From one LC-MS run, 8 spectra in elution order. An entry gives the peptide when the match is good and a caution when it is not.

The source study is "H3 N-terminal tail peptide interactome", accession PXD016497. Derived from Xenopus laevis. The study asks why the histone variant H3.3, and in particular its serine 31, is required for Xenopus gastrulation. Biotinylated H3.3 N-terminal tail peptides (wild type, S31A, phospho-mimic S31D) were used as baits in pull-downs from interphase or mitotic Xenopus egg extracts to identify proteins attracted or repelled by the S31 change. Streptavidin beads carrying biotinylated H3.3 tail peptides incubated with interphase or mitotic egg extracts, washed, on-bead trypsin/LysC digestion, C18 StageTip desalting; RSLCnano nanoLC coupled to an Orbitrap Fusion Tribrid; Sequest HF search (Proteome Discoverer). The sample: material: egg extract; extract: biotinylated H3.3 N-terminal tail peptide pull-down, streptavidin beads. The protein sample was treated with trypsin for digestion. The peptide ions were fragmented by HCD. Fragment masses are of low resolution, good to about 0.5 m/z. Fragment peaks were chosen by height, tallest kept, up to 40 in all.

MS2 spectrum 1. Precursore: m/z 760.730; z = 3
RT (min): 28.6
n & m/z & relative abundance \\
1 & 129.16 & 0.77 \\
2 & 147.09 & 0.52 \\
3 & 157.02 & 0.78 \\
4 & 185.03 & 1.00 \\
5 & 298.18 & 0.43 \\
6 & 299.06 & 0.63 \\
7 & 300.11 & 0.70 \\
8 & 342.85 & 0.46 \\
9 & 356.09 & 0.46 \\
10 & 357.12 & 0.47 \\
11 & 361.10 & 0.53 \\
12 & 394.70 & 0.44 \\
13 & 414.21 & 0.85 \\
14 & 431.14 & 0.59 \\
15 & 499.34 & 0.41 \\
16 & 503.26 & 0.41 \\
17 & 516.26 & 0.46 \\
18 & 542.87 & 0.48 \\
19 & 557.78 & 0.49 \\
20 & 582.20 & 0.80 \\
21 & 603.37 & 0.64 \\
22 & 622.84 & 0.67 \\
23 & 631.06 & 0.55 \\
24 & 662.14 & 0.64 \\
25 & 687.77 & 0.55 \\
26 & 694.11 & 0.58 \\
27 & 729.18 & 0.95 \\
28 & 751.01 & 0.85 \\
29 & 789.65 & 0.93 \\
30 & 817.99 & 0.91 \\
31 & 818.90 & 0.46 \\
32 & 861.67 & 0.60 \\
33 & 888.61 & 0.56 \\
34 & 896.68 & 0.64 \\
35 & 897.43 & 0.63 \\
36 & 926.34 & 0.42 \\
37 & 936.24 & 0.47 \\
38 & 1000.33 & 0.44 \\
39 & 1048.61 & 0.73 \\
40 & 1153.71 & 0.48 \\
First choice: IASSEASGPVEVQDKAEPAPAVK, probability 0.90
Explained peaks:
- y1, 147.09
- a2, 157.02
- b2, 185.03
- y3-H2O, 299.06
- y4, 414.21
- y6, 582.20
- y15^2, 789.65
- y16^2, 817.99
- y17^2, 861.67
- y21^2, 1048.61
- y11, 1153.71

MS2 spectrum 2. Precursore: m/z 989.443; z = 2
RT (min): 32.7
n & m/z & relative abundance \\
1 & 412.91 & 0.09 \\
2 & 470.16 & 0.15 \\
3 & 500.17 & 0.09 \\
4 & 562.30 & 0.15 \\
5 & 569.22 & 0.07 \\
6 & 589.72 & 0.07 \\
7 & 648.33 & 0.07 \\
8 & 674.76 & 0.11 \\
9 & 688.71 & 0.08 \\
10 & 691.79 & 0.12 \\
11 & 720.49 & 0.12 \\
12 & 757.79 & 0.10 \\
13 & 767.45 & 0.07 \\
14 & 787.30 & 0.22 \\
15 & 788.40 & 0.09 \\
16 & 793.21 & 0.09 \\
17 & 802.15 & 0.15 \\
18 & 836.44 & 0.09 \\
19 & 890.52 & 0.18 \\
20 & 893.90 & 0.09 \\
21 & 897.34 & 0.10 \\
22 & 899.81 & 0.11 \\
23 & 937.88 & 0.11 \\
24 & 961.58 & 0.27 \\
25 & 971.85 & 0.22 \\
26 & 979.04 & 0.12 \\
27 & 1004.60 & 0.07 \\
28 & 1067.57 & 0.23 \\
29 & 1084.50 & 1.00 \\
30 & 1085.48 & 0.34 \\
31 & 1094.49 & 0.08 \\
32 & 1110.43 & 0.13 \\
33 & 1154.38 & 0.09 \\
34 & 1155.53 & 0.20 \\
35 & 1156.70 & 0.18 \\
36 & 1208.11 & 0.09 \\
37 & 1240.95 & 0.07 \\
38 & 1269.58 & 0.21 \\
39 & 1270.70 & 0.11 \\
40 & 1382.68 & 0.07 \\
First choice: EYSSELNAPSLDSDSHAR, probability 0.90
Explained peaks:
- y4, 470.16
- y11-H2O^2, 569.22
- y13^2, 691.79
- y7, 787.30
- y7 iso1, 788.40
- y10, 1084.50
- y10 iso1, 1085.48
- y11, 1155.53
- y12, 1269.58
- y12 iso1, 1270.70
- y13, 1382.68

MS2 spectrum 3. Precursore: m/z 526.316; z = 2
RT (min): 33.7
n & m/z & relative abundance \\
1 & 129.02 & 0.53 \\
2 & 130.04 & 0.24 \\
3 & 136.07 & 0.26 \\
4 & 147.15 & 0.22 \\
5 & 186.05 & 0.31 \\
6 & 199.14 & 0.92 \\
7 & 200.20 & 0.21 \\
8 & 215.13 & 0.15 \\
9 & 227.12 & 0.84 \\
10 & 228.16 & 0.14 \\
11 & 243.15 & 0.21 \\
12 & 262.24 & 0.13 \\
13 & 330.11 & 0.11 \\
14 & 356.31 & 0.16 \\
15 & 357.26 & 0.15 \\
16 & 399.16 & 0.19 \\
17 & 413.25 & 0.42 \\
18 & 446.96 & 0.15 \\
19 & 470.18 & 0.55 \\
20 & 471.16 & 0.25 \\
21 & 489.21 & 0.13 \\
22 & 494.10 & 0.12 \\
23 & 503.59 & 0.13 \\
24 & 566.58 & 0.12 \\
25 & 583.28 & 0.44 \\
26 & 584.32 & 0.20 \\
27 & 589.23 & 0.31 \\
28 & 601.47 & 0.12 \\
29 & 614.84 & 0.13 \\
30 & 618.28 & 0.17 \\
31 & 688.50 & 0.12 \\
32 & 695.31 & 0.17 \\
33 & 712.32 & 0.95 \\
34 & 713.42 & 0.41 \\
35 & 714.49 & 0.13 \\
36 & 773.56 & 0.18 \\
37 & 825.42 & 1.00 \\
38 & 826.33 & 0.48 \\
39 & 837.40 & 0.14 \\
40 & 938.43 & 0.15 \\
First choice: LLIELAHSR, probability 0.99
Explained peaks:
- a2, 199.14
- b2, 227.12
- y2, 262.24
- y3, 399.16
- y7^2, 413.25
- y4, 470.18
- y5, 583.28
- y5 iso1, 584.32
- y6-NH3, 695.31
- y6, 712.32
- y6 iso1, 713.42
- y7, 825.42
- y7 iso1, 826.33
- y8, 938.43

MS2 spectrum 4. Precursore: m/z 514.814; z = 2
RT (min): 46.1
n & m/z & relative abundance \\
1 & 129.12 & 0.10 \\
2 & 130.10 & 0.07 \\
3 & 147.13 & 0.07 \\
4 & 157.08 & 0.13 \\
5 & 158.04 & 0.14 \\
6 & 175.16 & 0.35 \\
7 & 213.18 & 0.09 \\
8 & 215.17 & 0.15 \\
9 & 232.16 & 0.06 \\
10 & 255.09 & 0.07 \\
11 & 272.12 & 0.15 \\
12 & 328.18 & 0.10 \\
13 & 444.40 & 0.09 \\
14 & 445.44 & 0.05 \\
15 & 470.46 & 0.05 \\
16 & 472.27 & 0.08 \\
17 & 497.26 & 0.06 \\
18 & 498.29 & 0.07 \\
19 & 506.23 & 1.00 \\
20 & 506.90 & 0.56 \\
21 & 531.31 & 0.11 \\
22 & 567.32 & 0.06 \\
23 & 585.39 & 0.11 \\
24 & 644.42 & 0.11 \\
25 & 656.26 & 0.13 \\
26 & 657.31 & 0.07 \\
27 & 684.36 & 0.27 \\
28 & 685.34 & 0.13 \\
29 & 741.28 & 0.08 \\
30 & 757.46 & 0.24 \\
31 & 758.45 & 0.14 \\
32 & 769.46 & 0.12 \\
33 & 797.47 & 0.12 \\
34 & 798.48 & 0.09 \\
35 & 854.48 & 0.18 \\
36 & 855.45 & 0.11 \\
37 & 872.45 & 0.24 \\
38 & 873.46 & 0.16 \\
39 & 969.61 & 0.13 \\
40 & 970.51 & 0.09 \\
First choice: RDLLSVIGR, probability 0.99
Explained peaks:
- a1, 129.12
- y1-H2O, 157.08
- y1-NH3, 158.04
- y1, 175.16
- y2-NH3, 215.17
- y2, 232.16
- b2-NH3, 255.09
- b2, 272.12
- y3-NH3, 328.18
- y4, 444.40
- b4, 498.29
- p-H2O^2, 506.23
- y5, 531.31
- b5-H2O, 567.32
- b5, 585.39
- y6, 644.42
- b6, 684.36
- b6 iso1, 685.34
- y7, 757.46
- y7 iso1, 758.45
- a7, 769.46
- b7, 797.47
- b8, 854.48
- y8, 872.45
- y8 iso1, 873.46

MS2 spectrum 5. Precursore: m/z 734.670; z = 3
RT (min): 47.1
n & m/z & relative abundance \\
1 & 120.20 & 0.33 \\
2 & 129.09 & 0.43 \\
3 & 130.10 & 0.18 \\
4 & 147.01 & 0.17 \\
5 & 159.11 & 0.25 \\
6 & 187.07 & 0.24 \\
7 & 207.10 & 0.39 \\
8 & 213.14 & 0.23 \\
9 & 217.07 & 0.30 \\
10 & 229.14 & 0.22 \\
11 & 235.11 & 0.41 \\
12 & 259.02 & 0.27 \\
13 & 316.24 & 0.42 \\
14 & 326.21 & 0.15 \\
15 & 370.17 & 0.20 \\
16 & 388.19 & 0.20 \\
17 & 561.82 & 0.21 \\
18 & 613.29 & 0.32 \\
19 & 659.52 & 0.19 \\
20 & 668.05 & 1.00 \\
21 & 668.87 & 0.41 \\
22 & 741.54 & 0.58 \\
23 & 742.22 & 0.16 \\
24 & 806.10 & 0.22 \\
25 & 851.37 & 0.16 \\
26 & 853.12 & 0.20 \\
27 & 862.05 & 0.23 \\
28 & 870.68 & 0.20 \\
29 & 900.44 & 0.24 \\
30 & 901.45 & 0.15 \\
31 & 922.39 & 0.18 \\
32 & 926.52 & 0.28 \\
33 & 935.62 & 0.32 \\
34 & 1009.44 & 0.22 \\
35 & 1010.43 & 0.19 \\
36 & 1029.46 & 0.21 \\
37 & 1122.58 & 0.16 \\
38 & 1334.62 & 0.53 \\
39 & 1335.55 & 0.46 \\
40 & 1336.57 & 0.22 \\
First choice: FSVEEEFPDLSAHNNHMAK, probability 0.99
Explained peaks:
- imm(F), 120.20
- y1-H2O, 129.09
- y1, 147.01
- a2, 207.10
- b2-H2O, 217.07
- b2, 235.11
- b3-H2O, 316.24
- y10^2, 561.82
- y12^2, 668.05
- y13^2, 741.54
- y14^2, 806.10
- y7, 851.37
- y15^2, 870.68
- y8, 922.39
- y9, 1009.44
- y10, 1122.58
- y12, 1334.62
- y12 iso1, 1335.55

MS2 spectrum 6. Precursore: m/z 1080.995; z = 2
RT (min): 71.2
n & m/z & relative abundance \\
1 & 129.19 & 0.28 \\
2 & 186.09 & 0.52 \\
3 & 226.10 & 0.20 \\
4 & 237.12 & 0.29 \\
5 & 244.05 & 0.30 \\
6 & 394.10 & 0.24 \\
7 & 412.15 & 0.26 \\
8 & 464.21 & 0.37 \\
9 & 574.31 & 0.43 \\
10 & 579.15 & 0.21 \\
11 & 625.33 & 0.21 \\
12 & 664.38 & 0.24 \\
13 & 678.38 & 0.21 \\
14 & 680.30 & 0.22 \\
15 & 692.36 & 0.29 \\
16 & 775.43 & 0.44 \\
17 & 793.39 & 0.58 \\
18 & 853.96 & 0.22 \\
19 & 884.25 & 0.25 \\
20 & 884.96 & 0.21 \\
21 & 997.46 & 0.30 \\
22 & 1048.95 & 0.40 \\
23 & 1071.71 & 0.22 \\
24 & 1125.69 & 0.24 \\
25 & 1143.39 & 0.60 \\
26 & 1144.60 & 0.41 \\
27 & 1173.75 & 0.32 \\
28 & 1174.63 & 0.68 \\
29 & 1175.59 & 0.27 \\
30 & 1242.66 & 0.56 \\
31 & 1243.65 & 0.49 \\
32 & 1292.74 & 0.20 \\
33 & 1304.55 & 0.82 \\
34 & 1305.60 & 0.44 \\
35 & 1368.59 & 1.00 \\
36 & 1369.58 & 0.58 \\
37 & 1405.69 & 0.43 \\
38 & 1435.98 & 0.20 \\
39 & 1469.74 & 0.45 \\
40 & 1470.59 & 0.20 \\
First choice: GKYDDITPEDIMSAAM[+15.9949]YPK, probability 0.70; alternatively GKYDDITPEDIM[+15.9949]SAAMYPK, probability 0.15
Explained peaks, assuming the first:
- y1-H2O, 129.19
- b2, 186.09
- y2-H2O, 226.10
- y2, 244.05
- b4, 464.21
- b5, 579.15
- y5, 625.33
- a6, 664.38
- y6-H2O, 678.38
- b6, 692.36
- b7-H2O, 775.43
- b7, 793.39
- y12, 1368.59
- y12 iso1, 1369.58
- y13, 1469.74
- y13 iso1, 1470.59

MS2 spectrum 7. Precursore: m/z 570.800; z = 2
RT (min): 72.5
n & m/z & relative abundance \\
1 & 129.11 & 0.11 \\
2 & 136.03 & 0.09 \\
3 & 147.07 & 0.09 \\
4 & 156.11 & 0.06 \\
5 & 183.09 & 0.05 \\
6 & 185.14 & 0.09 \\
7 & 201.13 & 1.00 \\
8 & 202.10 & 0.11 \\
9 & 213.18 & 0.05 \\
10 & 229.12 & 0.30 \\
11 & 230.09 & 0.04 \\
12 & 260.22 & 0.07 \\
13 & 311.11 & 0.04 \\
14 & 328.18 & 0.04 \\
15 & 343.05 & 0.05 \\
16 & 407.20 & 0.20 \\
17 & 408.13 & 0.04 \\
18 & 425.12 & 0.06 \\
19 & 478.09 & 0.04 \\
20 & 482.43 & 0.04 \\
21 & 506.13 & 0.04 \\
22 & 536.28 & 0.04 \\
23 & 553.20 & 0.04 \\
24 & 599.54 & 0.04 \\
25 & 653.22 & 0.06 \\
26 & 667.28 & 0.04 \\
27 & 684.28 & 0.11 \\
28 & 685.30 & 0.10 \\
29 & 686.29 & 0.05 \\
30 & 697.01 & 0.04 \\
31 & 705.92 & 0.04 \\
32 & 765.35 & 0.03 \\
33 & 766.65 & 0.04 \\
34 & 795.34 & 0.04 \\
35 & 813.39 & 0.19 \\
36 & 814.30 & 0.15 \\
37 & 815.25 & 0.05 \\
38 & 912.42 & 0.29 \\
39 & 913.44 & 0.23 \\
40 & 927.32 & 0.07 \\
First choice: DIVENYFLK, probability 0.99
Explained peaks:
- y1-H2O, 129.11
- imm(Y), 136.03
- y1, 147.07
- a2, 201.13
- b2, 229.12
- y2, 260.22
- b3-NH3, 311.11
- b3, 328.18
- y3, 407.20
- y3 iso1, 408.13
- y5-NH3, 667.28
- y5, 684.28
- y6-H2O, 795.34
- y6, 813.39
- y7, 912.42

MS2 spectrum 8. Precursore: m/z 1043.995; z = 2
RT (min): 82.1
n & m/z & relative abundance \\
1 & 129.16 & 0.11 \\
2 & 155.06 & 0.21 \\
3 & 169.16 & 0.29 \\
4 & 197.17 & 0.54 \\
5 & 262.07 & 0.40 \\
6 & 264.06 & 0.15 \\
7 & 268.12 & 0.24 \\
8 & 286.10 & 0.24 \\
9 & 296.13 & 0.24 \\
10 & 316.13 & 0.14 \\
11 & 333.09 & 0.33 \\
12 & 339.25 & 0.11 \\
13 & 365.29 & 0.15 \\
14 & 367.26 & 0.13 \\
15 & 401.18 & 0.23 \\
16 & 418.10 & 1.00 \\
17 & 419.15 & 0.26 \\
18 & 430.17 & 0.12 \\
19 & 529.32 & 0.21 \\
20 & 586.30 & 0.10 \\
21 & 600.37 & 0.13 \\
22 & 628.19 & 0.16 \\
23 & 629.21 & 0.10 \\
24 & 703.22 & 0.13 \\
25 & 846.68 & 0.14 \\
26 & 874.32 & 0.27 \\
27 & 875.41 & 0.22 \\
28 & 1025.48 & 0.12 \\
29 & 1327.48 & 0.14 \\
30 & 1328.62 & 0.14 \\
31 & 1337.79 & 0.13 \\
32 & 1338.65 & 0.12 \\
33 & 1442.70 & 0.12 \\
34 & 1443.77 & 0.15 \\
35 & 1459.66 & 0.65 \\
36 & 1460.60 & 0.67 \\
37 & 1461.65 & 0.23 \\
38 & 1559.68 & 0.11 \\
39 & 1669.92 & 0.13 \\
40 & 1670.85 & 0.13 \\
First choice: FNAPVVPSSFHFGNPAPGMN, probability 0.90
Explained peaks:
- b2, 262.07
- y2, 264.06
- b3-NH3, 316.13
- b3, 333.09
- y4-NH3, 401.18
- y4, 418.10
- y4 iso1, 419.15
- b4, 430.17
- b5, 529.32
- y6, 586.30
- a6, 600.37
- b6, 628.19
- y14, 1459.66
- y14 iso1, 1460.60